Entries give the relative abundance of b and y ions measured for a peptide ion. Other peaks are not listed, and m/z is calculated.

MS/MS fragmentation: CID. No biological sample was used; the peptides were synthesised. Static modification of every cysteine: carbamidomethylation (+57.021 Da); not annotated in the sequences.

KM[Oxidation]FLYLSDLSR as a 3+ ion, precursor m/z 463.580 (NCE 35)
577.294: 100 [y5]
406.722: 80 [b6(2+)]
699.353: 62 [b5]
490.262: 42 [y4]
450.238: 39 [b7(2+)]
289.151: 38 [y5(2+)]
375.235: 32 [y3]
345.693: 30 [y6(2+)]
507.752: 29 [b8(2+)]
812.438: 25 [b6]
564.294: 24 [b9(2+)]
262.151: 21 [y2]
536.290: 15 [b4]
350.180: 13 [b5(2+)]
690.378: 11 [y6]
427.224: 9 [y7(2+)]
607.810: 9 [b10(2+)]
175.119: 4 [y1]
245.635: 2 [y4(2+)]
423.206: 2 [b3]
276.138: 2 [b2]
630.818: 1 [y10(2+)]
1014.496: 1 [b8]
557.301: 1 [y9(2+)]
899.470: 1 [b7]
268.649: 1 [b4(2+)]
853.441: 1 [y7]
483.766: 1 [y8(2+)]
188.121: 1 [y3(2+)]
212.107: 1 [b3(2+)]
1113.594: 1 [y9]

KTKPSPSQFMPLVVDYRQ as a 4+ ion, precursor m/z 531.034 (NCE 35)
721.397: 100 [b13(2+)]
671.863: 71 [b12(2+)]
581.268: 32 [y4]
680.336: 27 [y5]
340.672: 22 [y5(2+)]
466.241: 14 [y3]
659.021: 12 [b17(3+)]
566.795: 9 [b10(2+)]
410.550: 8 [b11(3+)]
390.206: 5 [y6(2+)]
779.405: 5 [y6]
615.321: 4 [b11(2+)]
770.931: 4 [b14(2+)]
495.274: 3 [y8(2+)]
501.274: 3 [b9(2+)]
552.632: 3 [b15(3+)]
828.445: 2 [b15(2+)]
378.199: 2 [b10(3+)]
303.178: 2 [y2]
291.138: 1 [y4(2+)]
665.012: 1 [y17(3+)]
606.987: 1 [b16(3+)]
639.382: 1 [b6]
542.330: 1 [b5]
989.541: 1 [y8]
634.329: 1 [y10(2+)]
230.150: 1 [b2]
455.298: 1 [b4]
631.329: 1 [y16(3+)]
271.668: 1 [b5(2+)]
233.624: 1 [y3(2+)]
427.740: 1 [b8(2+)]
892.489: 1 [y7]
320.195: 1 [b6(2+)]
358.245: 1 [b3]
698.358: 1 [y11(2+)]
228.152: 1 [b4(2+)]
726.414: 1 [b7]
854.473: 1 [b8]
363.711: 1 [b7(2+)]
882.443: 1 [y15(2+)]
790.401: 1 [y13(2+)]
334.519: 1 [b9(3+)]
181.448: 1 [b5(3+)]
1132.582: 1 [b10]
946.490: 1 [y16(2+)]
997.014: 1 [y17(2+)]
1001.541: 1 [b9]
1120.582: 1 [y9]
152.092: 1 [y2(2+)]

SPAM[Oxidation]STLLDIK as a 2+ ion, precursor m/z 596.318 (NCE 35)
932.439: 100 [b9]
789.472: 74 [y7]
260.197: 70 [y2]
552.802: 65 [y10(2+)]
936.507: 35 [y8]
1007.544: 33 [y9]
375.224: 28 [y3]
504.276: 21 [y9(2+)]
488.308: 21 [y4]
403.165: 19 [b4]
702.440: 19 [y6]
817.412: 15 [b8]
1045.523: 13 [b10]
256.129: 12 [b3]
704.328: 12 [b7]
185.092: 7 [b2]
490.197: 5 [b5]
601.392: 5 [y5]
468.757: 3 [y8(2+)]
1104.597: 1 [y10]
301.200: 1 [y5(2+)]
591.244: 1 [b6]

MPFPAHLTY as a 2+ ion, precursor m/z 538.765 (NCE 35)
448.228: 100 [b8(2+)]
895.449: 92 [b8]
182.081: 63 [y1]
473.222: 52 [b4]
473.245: 52 [y8(2+)]
376.169: 45 [b3]
424.719: 39 [y7(2+)]
701.362: 31 [y6]
848.430: 30 [y7]
794.402: 30 [b7]
283.129: 28 [y2]
945.483: 19 [y8]
397.705: 18 [b7(2+)]
681.318: 13 [b6]
604.309: 9 [y5]
396.213: 8 [y3]
341.163: 8 [b6(2+)]
351.184: 7 [y6(2+)]
229.101: 5 [b2]
533.272: 1 [y4]
267.140: 1 [y4(2+)]
544.259: 1 [b5]

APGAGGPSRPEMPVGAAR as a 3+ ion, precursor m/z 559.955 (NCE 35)
755.383: 100 [y16(2+)]
691.354: 86 [y14(2+)]
662.843: 26 [y13(2+)]
634.332: 23 [y12(2+)]
726.872: 20 [y15(2+)]
542.290: 16 [y10(2+)]
226.119: 7 [b3]
570.336: 7 [y6]
297.156: 7 [b4]
803.910: 5 [y17(2+)]
285.672: 4 [y6(2+)]
489.244: 4 [b11(2+)]
701.376: 3 [y7]
354.177: 3 [b5]
411.199: 3 [b6]
374.215: 3 [y4]
473.283: 3 [y5]
927.472: 2 [y9]
376.196: 2 [b9(2+)]
508.251: 2 [b7]
169.097: 2 [b2]
603.290: 1 [b13(2+)]
716.854: 1 [b16(2+)]
681.335: 1 [b15(2+)]
752.372: 1 [b17(2+)]
464.239: 1 [y9(2+)]
595.283: 1 [b8]
585.806: 1 [y11(2+)]
1108.520: 1 [b12]
751.385: 1 [b9]
175.119: 1 [y1]
830.419: 1 [y8]
848.437: 1 [b10]
652.824: 1 [b14(2+)]
351.192: 1 [y7(2+)]
317.193: 1 [y3]
246.156: 1 [y2]
977.480: 1 [b11]
1170.605: 1 [y11]
1452.738: 1 [y15]
159.100: 1 [y3(2+)]

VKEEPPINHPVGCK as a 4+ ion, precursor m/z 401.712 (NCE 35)
292.158: 100 [b5(2+)]
462.740: 81 [y8(2+)]
341.180: 70 [y9(3+)]
463.233: 55 [y4]
560.286: 33 [y5]
486.256: 30 [b4]
486.578: 30 [b13(3+)]
340.684: 27 [b6(2+)]
406.198: 27 [y7(2+)]
280.647: 26 [y5(2+)]
583.309: 18 [b5]
559.792: 16 [y10(2+)]
502.257: 14 [y13(3+)]
454.248: 13 [b8(2+)]
522.777: 7 [b9(2+)]
243.632: 5 [b4(2+)]
349.176: 5 [y6(2+)]
228.171: 5 [b2]
459.559: 4 [y12(3+)]
308.829: 3 [y8(3+)]
357.213: 3 [b3]
364.165: 2 [y3]
381.205: 2 [b10(3+)]
697.345: 2 [y6]
680.361: 2 [b6]
416.545: 1 [y11(3+)]
811.388: 1 [y7]
511.266: 1 [y9(2+)]
348.854: 1 [b9(3+)]
307.143: 1 [y2]
414.228: 1 [b11(3+)]
147.113: 1 [y1]
179.110: 1 [b3(2+)]
649.349: 1 [b12(2+)]
271.134: 1 [y7(3+)]
688.835: 1 [y12(2+)]
232.120: 1 [y4(2+)]
620.838: 1 [b11(2+)]
571.304: 1 [b10(2+)]
793.445: 1 [b7]
433.235: 1 [b12(3+)]
907.488: 1 [b8]
182.586: 1 [y3(2+)]
233.120: 1 [y6(3+)]
624.314: 1 [y11(2+)]
154.075: 1 [y2(2+)]
729.364: 1 [b13(2+)]
397.226: 1 [b7(2+)]
924.472: 1 [y8]
114.589: 1 [b2(2+)]

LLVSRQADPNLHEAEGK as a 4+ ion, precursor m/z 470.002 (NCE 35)
497.751: 100 [y9(2+)]
227.175: 65 [b2]
442.253: 19 [b8(2+)]
558.625: 15 [b15(3+)]
590.783: 11 [y11(2+)]
204.134: 11 [y2]
488.911: 8 [y13(3+)]
555.265: 7 [y10(2+)]
326.244: 6 [b3]
654.813: 6 [y12(2+)]
413.276: 5 [b4]
448.918: 4 [b12(3+)]
449.225: 4 [y8(2+)]
384.740: 4 [b7(2+)]
670.315: 4 [y6]
533.257: 3 [y5]
436.877: 3 [y12(3+)]
349.221: 3 [b6(2+)]
569.377: 2 [b5]
404.214: 2 [y4]
515.611: 2 [b14(3+)]
335.661: 2 [y6(2+)]
332.170: 2 [y9(3+)]
604.343: 2 [b11(2+)]
392.203: 1 [y7(2+)]
491.932: 1 [b13(3+)]
285.192: 1 [b5(2+)]
783.400: 1 [y7]
394.191: 1 [y11(3+)]
333.177: 1 [y3]
697.436: 1 [b6]
672.873: 1 [b12(2+)]
883.500: 1 [b8]
490.780: 1 [b9(2+)]
147.113: 1 [y1]
768.473: 1 [b7]
732.863: 1 [y13(2+)]
882.455: 1 [y16(2+)]
994.495: 1 [y9]
261.805: 1 [y7(3+)]
299.819: 1 [y8(3+)]
737.394: 1 [b13(2+)]
825.913: 1 [y15(2+)]
267.132: 1 [y5(2+)]
1094.595: 1 [b10]
167.092: 1 [y3(2+)]
837.434: 1 [b15(2+)]